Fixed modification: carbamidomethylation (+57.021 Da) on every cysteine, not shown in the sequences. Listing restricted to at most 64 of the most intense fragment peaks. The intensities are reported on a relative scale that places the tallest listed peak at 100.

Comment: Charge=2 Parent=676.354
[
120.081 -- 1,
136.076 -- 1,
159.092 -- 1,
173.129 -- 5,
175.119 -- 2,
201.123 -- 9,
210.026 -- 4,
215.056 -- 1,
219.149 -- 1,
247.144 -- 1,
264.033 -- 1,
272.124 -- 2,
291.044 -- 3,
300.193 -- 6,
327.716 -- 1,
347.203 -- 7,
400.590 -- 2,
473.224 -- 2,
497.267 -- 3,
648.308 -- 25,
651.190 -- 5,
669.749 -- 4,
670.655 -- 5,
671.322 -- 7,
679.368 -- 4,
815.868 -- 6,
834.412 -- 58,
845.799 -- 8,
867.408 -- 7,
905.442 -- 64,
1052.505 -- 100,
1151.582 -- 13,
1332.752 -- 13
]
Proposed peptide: SLVFASVWDATR (almost certain)
Calculated mass: 1350.6932 Da
Share of listed intensity explained: 79%
Protein: Aminopeptidase N (pepN, A0AAI9EKE0)
Position in protein: 564-575
Taxon: Clavibacter nebraskensis
Precursor neutral mass: 1350.693 Da
Residues whose order the peaks leave open: S1-L2, S6-V7, W8-D9, A10-T11
Assigned peaks:
- y1 +R, 175.119
- y3 +AT, 347.203
- y5 +WD, 648.308
- y7 +SV, 834.412
- y8 +A, 905.442
- y9 +F, 1052.505
- y10 +V, 1151.582
- b2 +SL, 201.123
- b3 +V, 300.193
- a2, 173.129
- int. VF-CO, 219.149
- int. VF, 247.144
- immonium F, 120.081
- immonium W, 159.092

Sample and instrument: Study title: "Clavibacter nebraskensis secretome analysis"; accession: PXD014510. Material from Clavibacter nebraskensis NCPPB 2581 was analysed. Conditions of this sample: material: bacterial secretome; strain: DOAB232 (weakly aggressive); medium: tomato xylem sap (non-host). Protein digestion was performed with trypsin. Instrument for these spectra: Q Exactive.